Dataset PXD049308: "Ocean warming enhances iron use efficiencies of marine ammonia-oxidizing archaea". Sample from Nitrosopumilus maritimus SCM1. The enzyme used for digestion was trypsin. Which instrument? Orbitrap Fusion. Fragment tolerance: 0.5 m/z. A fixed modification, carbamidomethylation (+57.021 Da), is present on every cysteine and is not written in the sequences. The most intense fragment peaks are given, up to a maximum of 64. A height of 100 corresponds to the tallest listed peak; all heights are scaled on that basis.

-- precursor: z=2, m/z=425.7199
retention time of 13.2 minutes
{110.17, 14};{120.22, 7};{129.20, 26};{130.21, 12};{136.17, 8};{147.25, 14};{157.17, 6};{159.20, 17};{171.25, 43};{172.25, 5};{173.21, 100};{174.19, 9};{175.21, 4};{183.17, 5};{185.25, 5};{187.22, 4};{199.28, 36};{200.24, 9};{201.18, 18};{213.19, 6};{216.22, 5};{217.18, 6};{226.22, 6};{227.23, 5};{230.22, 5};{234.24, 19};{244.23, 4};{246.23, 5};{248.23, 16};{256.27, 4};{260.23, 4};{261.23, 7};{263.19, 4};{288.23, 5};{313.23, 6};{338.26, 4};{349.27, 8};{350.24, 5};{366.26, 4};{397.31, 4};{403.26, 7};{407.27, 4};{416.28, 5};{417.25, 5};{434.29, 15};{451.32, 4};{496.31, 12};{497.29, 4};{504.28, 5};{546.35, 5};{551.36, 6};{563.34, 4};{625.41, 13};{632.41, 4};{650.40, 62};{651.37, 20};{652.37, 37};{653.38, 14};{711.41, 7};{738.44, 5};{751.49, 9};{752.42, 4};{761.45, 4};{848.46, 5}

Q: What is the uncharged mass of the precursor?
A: The calculation (m/z − 1.00728) × 2 returns 849.425 Da.

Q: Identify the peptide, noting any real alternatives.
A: SLSEWTK 99%

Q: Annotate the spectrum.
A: 129.20 y(1)-H2O, 147.25 y(1), 159.20 imm(W), 173.21 a(2), 183.17 b(2)-H2O, 201.18 b(2), 230.22 y(2)-H2O, 248.23 y(2), 260.23 a(3), 288.23 b(3), 416.28 y(3)-H2O, 434.29 y(3), 546.35 y(4)-NH3, 563.34 y(4), 632.41 y(5)-H2O, 650.40 y(5), 651.37 y(5) 13C